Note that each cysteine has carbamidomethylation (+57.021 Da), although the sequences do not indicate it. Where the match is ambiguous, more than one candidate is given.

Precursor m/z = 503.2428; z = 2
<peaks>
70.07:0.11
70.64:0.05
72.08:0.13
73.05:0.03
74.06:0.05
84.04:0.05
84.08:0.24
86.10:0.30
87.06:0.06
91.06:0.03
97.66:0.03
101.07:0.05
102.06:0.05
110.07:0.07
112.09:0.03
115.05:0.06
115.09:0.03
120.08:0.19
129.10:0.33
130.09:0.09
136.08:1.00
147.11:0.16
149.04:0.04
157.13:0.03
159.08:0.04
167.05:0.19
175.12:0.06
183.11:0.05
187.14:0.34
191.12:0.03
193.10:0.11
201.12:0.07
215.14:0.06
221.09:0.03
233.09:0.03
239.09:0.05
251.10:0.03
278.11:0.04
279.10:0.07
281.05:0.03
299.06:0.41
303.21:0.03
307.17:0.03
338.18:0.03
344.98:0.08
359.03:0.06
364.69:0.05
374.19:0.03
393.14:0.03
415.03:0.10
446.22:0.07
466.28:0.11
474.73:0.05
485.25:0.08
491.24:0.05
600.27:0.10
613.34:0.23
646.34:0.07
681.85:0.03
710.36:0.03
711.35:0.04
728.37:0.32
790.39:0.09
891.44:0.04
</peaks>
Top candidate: GGYDFYRK (99%)
PTMs: none
Elemental formula: C47H64N12O13
Theoretical neutral mass: 1004.4716 Da
Precursor mass error: -0.5 ppm
Intensity explained: 48%
Bonds covered: 7 of 7
Residues the ladder does not order: none
Matched peaks:
  147.11 y1 +K
  303.21 y2 +R
  466.28 y3 +Y
  613.34 y4 +F
  307.17 y4++
  728.37 y5 +D
  364.69 y5++
  891.44 y6 +Y
  446.22 y6++
  474.73 y7++ +G
  115.05 b2 +GG
  278.11 b3 +Y
  393.14 b4 +D
  129.10 y1-H2O
  130.09 y1-NH3
  710.36 y5-H2O
  87.06 a2
  84.08 imm K-NH3
  112.09 imm R-NH3
  120.08 imm F
  136.08 imm Y

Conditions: Proteins were cut into peptides with trypsin. Spectra from Q Exactive Plus, fragmentation method HCD.